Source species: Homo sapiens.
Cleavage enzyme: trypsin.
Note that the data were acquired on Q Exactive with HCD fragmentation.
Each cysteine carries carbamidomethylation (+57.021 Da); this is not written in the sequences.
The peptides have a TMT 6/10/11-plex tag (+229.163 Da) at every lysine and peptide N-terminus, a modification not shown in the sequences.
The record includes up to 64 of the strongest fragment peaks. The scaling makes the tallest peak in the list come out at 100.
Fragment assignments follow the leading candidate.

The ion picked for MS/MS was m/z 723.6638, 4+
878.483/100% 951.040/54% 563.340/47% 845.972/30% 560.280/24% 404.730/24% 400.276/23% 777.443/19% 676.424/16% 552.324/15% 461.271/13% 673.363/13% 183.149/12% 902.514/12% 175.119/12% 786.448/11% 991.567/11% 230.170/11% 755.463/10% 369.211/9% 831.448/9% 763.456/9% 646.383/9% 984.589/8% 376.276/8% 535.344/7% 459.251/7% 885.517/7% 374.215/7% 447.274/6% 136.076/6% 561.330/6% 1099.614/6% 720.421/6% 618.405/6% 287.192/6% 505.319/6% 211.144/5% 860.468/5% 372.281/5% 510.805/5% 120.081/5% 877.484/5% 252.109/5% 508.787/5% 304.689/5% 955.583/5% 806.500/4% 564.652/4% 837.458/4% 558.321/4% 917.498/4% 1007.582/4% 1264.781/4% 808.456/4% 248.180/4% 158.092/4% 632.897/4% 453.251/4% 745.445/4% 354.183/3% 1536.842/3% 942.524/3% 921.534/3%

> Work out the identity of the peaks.
136.076  immonium Y
158.092  y1-NH3
175.119  y1
183.149  int(IP-CO)
211.144  int(IP)
230.170  cleaved tag
252.109  int(HN)
287.192  b1
372.281  a2
374.215  y3
400.276  b2
535.344  a3
560.280  y5
563.340  b3
673.363  y6
676.424  b4
720.421  y13²⁺
745.445  b5-H2O
763.456  b5
777.443  y14²⁺
786.448  y7
837.458  y15-NH3²⁺
845.972  y15²⁺
860.468  b6-H2O
878.483  b6
885.517  y8
902.514  y16²⁺
942.524  y17-NH3²⁺
951.040  y17²⁺
984.589  y9
991.567  b7
1007.582  y18²⁺
1099.614  y10
1536.842  y14-NH3

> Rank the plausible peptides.
1. GLYLSDIPIHNALRDVVLIGEQAR (near certain)

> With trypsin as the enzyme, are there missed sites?
1, located after R14.

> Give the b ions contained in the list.
b1, b2, b3, b4, b5, b6 and b7.

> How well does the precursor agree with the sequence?
By calculation the m/z is 723.6631, which means an error of +1.0 ppm.

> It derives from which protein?
Guanylate cyclase soluble subunit alpha-1 (GUCY1A1, Q02108), residues 397 to 420.